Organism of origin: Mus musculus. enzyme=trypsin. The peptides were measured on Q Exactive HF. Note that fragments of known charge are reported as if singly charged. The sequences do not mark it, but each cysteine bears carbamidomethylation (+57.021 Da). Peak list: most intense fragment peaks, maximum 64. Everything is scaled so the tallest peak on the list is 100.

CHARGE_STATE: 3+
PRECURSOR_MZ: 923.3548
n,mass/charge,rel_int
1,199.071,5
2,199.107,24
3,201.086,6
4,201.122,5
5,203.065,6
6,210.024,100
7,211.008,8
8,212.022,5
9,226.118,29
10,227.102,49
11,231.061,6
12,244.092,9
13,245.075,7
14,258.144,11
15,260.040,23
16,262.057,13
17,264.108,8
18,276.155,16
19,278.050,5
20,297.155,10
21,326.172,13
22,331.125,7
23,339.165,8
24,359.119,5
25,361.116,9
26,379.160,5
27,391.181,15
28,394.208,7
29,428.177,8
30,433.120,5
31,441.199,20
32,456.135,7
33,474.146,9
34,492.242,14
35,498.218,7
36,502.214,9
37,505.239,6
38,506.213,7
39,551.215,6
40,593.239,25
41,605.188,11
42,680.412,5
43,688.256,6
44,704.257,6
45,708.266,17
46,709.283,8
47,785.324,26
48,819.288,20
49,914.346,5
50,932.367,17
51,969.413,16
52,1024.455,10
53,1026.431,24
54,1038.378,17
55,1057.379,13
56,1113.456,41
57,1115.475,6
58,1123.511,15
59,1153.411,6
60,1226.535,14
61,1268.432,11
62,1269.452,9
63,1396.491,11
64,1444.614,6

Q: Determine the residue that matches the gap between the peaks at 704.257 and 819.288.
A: The peaks are 115.031 apart, matching aspartate (D) with residue mass 115.027.

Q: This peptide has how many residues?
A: 26 amino acid residues.

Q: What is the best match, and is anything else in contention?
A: MGGDEDVDLPEVDGADDDSQDSDDEK
Posterior probability: 99%
Lower-ranked matches: none close

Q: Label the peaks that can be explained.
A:
593.239 → y5
441.199 → int PEVD
819.288 → b8
932.367 → b9
708.266 → y6
1038.378 → y9
276.155 → y2
391.181 → y3
326.172 → int DLP
1396.491 → y13
605.188 → b6
258.144 → y2-H2O
1268.432 → y11
244.092 → int DGA
361.116 → b4
331.125 → int DSQ
498.218 → int PEVDG
506.213 → y4
1153.411 → y10
704.257 → b7
359.119 → int GGDE
914.346 → b9-H2O
433.120 → int DDDS

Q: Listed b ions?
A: b4, b6, b7, b8 and b9.

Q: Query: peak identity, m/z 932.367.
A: m/z 932.367, ion b9, the first 9 residues (MGGDEDVDL), charge 1+.